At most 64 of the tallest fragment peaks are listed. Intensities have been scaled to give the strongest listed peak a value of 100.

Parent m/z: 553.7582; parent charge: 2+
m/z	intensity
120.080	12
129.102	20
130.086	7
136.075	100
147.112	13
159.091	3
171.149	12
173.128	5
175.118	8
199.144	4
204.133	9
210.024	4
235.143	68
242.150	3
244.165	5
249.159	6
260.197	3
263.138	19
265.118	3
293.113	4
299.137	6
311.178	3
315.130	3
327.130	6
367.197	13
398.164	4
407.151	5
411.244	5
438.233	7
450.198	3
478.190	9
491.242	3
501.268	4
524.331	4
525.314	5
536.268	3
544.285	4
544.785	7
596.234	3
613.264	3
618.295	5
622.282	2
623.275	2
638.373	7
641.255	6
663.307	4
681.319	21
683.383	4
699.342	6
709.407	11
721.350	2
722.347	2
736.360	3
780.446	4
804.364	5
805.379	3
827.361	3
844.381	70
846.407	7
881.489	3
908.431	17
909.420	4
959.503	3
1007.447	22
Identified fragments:
ion	m/z
y1 +K	147.112
y2 +G	204.133
y3 +Y	367.197
y4 +A	438.233
y6 +EN	681.319
y7 +Y	844.381
y8 +Y	1007.447
b2 +VY	263.138
y1-H2O	129.102
y1-NH3	130.086
y6-H2O	663.307
y7-NH3	827.361
a2	235.143
int. YE-CO	265.118
int. YE	293.113
int. YY-CO	299.137
int. ENA	315.130
int. YY	327.130
int. YENA	478.190
immonium Y	136.075
What it could be:
#1 VYYENAYGK 99%
Elemental formula: C52H71N11O16; Precursor error: -5.6 ppm; Share of listed intensity explained: 65%; Backbone bonds with an ion: 7 of 8

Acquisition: Sample: Cricetulus griseus. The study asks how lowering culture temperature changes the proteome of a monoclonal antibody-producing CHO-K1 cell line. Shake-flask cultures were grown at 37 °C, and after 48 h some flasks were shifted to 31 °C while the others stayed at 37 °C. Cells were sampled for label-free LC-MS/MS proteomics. Proteolytic enzyme: trypsin. Instrument: Orbitrap Eclipse; fragmentation: HCD.